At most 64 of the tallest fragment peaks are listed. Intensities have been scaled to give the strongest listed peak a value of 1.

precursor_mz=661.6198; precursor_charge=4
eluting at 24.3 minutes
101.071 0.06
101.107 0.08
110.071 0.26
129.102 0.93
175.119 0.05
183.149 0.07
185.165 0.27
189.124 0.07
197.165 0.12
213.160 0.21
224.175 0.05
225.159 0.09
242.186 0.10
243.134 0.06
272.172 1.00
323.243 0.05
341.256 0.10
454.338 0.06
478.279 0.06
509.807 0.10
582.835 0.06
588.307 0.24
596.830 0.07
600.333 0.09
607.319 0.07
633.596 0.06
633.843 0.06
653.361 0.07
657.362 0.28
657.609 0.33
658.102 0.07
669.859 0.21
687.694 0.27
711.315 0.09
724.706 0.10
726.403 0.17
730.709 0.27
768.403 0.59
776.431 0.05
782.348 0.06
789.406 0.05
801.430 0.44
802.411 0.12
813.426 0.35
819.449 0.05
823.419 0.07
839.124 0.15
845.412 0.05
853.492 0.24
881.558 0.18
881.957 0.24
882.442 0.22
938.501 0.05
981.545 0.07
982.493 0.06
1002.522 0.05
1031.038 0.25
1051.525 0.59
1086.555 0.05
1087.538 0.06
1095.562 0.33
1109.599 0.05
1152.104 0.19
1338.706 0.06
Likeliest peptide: KLVLEGGAIHC[+71.0371]ITQQQPRPGKEGL - fairly confident
Monoisotopic mass: 2642.4326 Da; Intensity explained: 62%; Protein: Agmatine deiminase (Amuc_0117, B2ULR8); Protein positions: 328-351; Taxon: Akkermansia muciniphila; Residues whose order the peaks leave open: G7-A8, T13-Q14, P17-R18, P19-E22, G23-L24
Ions assigned:
101.071 0.06 immonium Q
101.107 0.08 a1
110.071 0.26 immonium H
129.102 0.93 n/a
175.119 0.05 n/a
183.149 0.07 n/a
185.165 0.27 LV-28 internal
189.124 0.07 y2
197.165 0.12 n/a
213.160 0.21 LV internal
224.175 0.05 b2-18
225.159 0.09 b2-17
242.186 0.10 b2
243.134 0.06 LE internal
272.172 1.00 n/a
323.243 0.05 b3-18
341.256 0.10 b3
454.338 0.06 b4
478.279 0.06 n/a
509.807 0.10 b10(2+)
582.835 0.06 n/a
588.307 0.24 y15(3+)
596.830 0.07 b11(2+)
600.333 0.09 y6
607.319 0.07 n/a
633.596 0.06 n/a
633.843 0.06 n/a
653.361 0.07 n/a
657.362 0.28 parent-17(4+)
657.609 0.33 parent-17(4+) iso1
658.102 0.07 n/a
669.859 0.21 y12(2+)
687.694 0.27 y19(3+)
711.315 0.09 n/a
724.706 0.10 n/a
726.403 0.17 y13(2+)
730.709 0.27 y20(3+)
768.403 0.59 y21(3+)
776.431 0.05 n/a
782.348 0.06 n/a
789.406 0.05 n/a
801.430 0.44 y22(3+)
802.411 0.12 n/a
813.426 0.35 y14(2+)
819.449 0.05 n/a
823.419 0.07 n/a
839.124 0.15 y23(3+)
845.412 0.05 n/a
853.492 0.24 y8
881.558 0.18 b9
881.957 0.24 y15(2+)
882.442 0.22 n/a
938.501 0.05 y16(2+)
981.545 0.07 y9
982.493 0.06 n/a
1002.522 0.05 y18(2+)
1031.038 0.25 y19(2+)
1051.525 0.59 n/a
1086.555 0.05 y20-18(2+)
1087.538 0.06 n/a
1095.562 0.33 y20(2+)
1109.599 0.05 y10
1152.104 0.19 y21(2+)
1338.706 0.06 y12

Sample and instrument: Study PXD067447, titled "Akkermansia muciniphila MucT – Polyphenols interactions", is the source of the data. Sample origin: Akkermansia muciniphila ATCC BAA-835. Sample details: strain: MucT (ATCC BAA-835); material: cells; medium: basal medium; treatment: vehicle control; time: 12 h. enzyme=trypsin. Peptides were fragmented with HCD and the spectra were recorded on Orbitrap Exploris 480.